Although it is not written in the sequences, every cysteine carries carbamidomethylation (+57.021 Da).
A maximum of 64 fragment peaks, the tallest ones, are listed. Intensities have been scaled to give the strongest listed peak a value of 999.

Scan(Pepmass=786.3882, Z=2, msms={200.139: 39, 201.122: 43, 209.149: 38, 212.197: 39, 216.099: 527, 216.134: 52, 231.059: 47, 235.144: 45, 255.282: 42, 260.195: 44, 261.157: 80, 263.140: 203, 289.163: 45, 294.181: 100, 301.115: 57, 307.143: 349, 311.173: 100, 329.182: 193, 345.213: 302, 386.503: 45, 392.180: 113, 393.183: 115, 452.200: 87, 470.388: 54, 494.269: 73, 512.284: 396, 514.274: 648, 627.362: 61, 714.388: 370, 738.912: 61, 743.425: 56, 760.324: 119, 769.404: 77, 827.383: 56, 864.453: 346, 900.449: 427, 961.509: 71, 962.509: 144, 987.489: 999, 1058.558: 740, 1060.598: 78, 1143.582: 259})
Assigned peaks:
289.163	y3 +GGR
514.274	y6 +PGA
627.362	y7 +L
714.388	y8 +S
900.449	y10 +GE
987.489	y11 +S
1143.582	y13 +GV
Ranked matches:
#1 GLEEGVSGESLPGAGGR 90%
Modifications: none | Mass error: +2.0 ppm | Intensity explained: 36% | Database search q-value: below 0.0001 | Organism: Homo sapiens | Order taken from the database: G1-E4, G5-V6, G8-E9, P12-A14, G15-R17

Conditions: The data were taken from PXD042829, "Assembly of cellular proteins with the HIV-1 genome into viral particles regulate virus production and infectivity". This sample is of Homo sapiens origin. The sample: strain: SupT1; material: whole-cell lysate; dataset: whole-cell proteome. Digestion protease: trypsin. The peptides were measured on Q Exactive. Charge deconvolution was applied to those fragments whose charge was readable.